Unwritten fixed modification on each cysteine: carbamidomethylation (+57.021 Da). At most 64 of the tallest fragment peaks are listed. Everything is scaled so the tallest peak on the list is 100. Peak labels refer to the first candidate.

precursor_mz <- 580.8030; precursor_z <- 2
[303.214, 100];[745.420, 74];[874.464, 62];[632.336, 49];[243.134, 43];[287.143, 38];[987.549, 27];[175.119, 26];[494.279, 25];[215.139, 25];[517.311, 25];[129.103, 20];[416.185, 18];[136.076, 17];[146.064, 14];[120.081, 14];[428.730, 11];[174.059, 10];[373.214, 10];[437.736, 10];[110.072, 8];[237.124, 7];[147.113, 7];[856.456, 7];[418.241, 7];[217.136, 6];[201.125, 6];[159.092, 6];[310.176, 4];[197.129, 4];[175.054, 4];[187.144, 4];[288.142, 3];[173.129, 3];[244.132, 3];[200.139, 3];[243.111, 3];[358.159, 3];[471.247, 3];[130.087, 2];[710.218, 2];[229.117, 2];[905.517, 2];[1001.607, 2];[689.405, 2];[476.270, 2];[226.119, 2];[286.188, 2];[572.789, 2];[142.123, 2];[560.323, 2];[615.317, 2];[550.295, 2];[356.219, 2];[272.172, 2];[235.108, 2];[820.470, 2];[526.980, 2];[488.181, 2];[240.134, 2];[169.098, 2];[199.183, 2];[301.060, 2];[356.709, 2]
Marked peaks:
175.119	y1 +R
303.214	y2 +K
418.241	y3 +D
517.311	y4 +V
632.336	y5 +D
745.420	y6 +L
373.214	y6^2
874.464	y7 +E
437.736	y7^2
987.549	y8 +L
494.279	y8^2
174.059	b1 +(ac)-M
287.143	b2 +L
416.185	b3 +E
286.188	y2-17
856.456	y7-18
428.730	y7-18^2
146.064	a1
201.125	internal LD-28
215.139	internal LE-28
229.117	internal LD
243.134	internal LE
356.219	internal LEL
358.159	internal ELD
471.247	internal LELD
ID: (ac)-MLELDVDKR
Estimated probability: 99%
PTMs: acetylation on the N-terminus
Protein: Mitogen-activated protein kinase 13 (MAPK13, O15264)
Protein positions: 288-296
Organism: Homo sapiens
Measured neutral mass: 1159.591 Da
Residues the ladder does not order: none

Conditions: The sample under study is from Homo sapiens. Protease: trypsin. The method of fragmentation was HCD.